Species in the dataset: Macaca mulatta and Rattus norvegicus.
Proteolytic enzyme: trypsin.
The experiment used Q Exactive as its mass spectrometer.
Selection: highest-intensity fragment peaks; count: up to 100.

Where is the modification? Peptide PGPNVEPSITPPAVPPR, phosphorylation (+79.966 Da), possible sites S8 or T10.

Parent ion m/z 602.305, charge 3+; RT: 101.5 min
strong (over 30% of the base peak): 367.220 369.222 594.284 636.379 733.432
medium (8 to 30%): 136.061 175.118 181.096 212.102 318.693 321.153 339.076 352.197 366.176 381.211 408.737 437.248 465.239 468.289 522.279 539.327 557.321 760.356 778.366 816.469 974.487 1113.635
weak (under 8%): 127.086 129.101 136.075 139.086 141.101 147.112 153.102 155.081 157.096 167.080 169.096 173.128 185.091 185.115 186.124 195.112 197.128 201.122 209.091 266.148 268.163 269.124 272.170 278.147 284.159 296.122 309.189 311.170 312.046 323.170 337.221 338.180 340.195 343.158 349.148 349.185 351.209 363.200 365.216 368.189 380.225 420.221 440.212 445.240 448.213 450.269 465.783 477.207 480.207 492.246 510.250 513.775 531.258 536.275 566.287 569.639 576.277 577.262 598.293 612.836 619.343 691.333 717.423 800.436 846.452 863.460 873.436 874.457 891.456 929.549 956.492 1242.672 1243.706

PGPNVEPSIT[+79.9663]PPAVPPR, with T10 as the site. The assignment to T10 agrees with b8 at 778.366 and b9 at 891.456, while the assignment to S8 does not.

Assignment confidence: confident
Fragment ions:
175.12	y1
272.17	y2
369.22	y3
185.12	y3++
468.29	y4
539.33	y5
636.38	y6
318.69	y6++
733.43	y7
367.22	y7++
155.08	b2
366.18	b4
465.24	b5
594.28	b6
691.33	b7
778.37	b8
891.46	b9
351.21	y3-H2O
352.20	y3-NH3
816.47	y8-H3PO4
408.74	y8-H3PO4++
929.55	y9-H3PO4
1113.64	y11-H3PO4
557.32	y11-H3PO4++
1242.67	y12-H3PO4
349.15	b4-NH3
448.21	b5-NH3
576.28	b6-H2O
577.26	b6-NH3
760.36	b8-H2O
873.44	b9-H2O
974.49	b10-H3PO4
127.09	a2
338.18	a4
437.25	a5
566.29	a6
863.46	a9
569.64	precursor-H3PO4+++
141.10	internal PA-CO
157.10	internal PS-CO
167.08	internal PS-H2O
169.10	internal PA
173.13	internal SI-CO
185.09	internal PS
195.11	internal PP
197.13	internal VP
201.12	internal SI
212.10	internal PN
266.15	internal PPA
268.16	internal PAV
269.12	internal GPN
311.17	internal PNV
343.16	internal NVE
365.22	internal PPAV
368.19	internal GPNV
440.21	internal PNVE